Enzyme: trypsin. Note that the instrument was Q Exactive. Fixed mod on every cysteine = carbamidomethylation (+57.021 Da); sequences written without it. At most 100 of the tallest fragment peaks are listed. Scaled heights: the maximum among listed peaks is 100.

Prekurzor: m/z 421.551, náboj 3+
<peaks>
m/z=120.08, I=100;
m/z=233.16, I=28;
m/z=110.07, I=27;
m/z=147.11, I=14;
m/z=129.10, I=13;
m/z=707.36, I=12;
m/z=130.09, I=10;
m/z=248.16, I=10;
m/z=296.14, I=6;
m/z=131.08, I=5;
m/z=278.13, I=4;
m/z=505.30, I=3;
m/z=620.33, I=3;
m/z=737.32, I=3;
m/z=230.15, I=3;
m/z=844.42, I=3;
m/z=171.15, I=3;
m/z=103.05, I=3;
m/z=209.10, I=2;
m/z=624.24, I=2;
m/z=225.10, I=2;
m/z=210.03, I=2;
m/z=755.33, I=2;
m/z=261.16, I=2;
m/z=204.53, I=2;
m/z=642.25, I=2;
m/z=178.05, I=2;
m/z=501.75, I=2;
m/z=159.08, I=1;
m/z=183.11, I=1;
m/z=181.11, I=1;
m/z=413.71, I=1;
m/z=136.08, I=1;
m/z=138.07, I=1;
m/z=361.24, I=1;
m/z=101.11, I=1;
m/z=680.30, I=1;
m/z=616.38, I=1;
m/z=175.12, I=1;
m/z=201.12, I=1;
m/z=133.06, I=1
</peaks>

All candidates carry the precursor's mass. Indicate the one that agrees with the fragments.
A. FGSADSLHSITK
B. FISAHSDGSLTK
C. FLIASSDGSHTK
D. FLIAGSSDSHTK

B

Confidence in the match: very high, 99%
Fragment annotation: [(147.11, "y1"), (248.16, "y2"), (361.24, "y3"), (505.30, "y5"), (620.33, "y6"), (707.36, "y7"), (844.42, "y8"), (501.75, "y10^2"), (261.16, "b2"), (129.10, "y1-H2O"), (130.09, "y1-NH3"), (230.15, "y2-H2O"), (413.71, "y8-H2O^2"), (233.16, "a2"), (131.08, "int(SA-CO)"), (159.08, "int(SA)"), (181.11, "int(AH-CO)"), (183.11, "int(IS-H2O)"), (201.12, "int(IS)"), (209.10, "int(AH)"), (225.10, "int(HS)"), (278.13, "int(SAH-H2O)"), (296.14, "int(SAH)"), (101.11, "imm K"), (110.07, "imm H"), (120.08, "imm F")]